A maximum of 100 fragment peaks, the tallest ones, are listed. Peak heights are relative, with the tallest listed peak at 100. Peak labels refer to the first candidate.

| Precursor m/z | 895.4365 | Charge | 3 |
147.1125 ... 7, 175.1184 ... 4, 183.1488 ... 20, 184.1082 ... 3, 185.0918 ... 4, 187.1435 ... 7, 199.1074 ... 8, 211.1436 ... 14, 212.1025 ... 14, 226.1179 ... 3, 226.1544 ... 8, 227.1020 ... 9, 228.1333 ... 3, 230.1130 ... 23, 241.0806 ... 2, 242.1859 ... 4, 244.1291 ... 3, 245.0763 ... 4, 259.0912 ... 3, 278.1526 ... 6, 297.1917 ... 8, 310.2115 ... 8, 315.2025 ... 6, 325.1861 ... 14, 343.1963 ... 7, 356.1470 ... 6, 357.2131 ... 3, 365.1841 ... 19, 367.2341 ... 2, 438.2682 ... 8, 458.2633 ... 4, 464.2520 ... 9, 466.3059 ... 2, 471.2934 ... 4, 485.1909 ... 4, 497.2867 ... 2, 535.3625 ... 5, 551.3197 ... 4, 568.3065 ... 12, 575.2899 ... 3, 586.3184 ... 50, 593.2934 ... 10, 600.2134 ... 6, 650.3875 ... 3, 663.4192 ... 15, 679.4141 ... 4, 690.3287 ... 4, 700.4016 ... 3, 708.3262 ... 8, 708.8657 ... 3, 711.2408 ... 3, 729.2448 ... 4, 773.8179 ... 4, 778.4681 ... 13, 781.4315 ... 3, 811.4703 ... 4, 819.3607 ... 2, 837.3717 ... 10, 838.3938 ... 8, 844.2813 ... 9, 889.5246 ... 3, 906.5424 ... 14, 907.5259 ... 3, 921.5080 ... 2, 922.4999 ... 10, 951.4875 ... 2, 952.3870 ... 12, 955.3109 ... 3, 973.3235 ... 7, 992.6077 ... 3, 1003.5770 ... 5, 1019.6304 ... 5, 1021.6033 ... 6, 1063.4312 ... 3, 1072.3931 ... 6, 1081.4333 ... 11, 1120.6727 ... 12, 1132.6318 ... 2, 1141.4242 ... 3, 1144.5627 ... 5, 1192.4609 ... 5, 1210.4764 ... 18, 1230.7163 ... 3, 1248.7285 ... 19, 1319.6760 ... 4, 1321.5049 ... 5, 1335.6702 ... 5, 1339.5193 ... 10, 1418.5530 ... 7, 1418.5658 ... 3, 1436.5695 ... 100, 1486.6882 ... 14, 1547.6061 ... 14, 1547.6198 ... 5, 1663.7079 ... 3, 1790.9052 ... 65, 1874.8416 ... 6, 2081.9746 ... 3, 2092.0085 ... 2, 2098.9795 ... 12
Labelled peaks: y1 (147.1125) | y2 (278.1526) | y3 (365.1841) | y4 (464.2520) | y5 (593.2934) | y6 (708.3262) | y7 (837.3717) | y8 (952.3870) | y9 (1081.4333) | y10 (1210.4764) | y11 (1339.5193) | y12 (1436.5695) | y14 (1663.7079) | y18 (2098.9795) | b3 (230.1130) | b4 (343.1963) | b5 (471.2934) | b6 (586.3184) | b8 (811.4703) | b10 (1021.6033) | b11 (1120.6727) | b12 (1248.7285) | b19 (2092.0085) | y5-H2O (575.2899) | y7-H2O (819.3607) | y9-H2O (1063.4312) | y10-H2O (1192.4609) | y11-H2O (1321.5049) | y12-H2O (1418.5658) | y13-NH3 (1547.6061) | y13-H2O²⁺ (773.8179) | y18-NH3 (2081.9746) | b3-H2O (212.1025) | b4-H2O (325.1861) | b6-H2O (568.3065) | b12-H2O (1230.7163) | a4 (315.2025) | int(PI-CO) (183.1488) | int(PE-CO) (199.1074) | int(PI) (211.1436) | int(QP) (226.1179) | int(PK) (226.1544) | int(PE) (227.1020) | int(VQ) (228.1333) | int(EE-H2O) (241.0806) | int(LK) (242.1859) | int(KD) (244.1291) | int(ED) (245.0763) | int(EE) (259.0912) | int(PIV) (310.2115) | int(PEE) (356.1470) | int(LKD) (357.2131) | int(PIVQ) (438.2682) | int(TLKD) (458.2633) | int(PKPIV) (535.3625) | int(PEEED) (600.2134) | int(PKPIVQ) (663.4192)
Interpretation: GATLKDPKPIVQPEEEDEDEVSMK
Match probability: 99%
Theoretical neutral mass: 2683.2898 Da; Share of listed intensity explained: 68%; Backbone bonds with an ion: 19 of 23; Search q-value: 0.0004; Protein: peptidylprolyl isomerase (Fkbp15, A0A8C2LZT7); Location: 1170-1193; Taxon: Cricetulus griseus

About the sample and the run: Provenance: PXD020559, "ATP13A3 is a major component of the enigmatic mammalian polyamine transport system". The specimen is from Cricetulus griseus. Experimental condition: strain: CHO cells; material: cells; extract: membrane fraction. Protein digestion was performed with trypsin. The experiment used Q Exactive HF as its mass spectrometer. Fragments with a clear isotope pattern were recalculated as singly charged ions.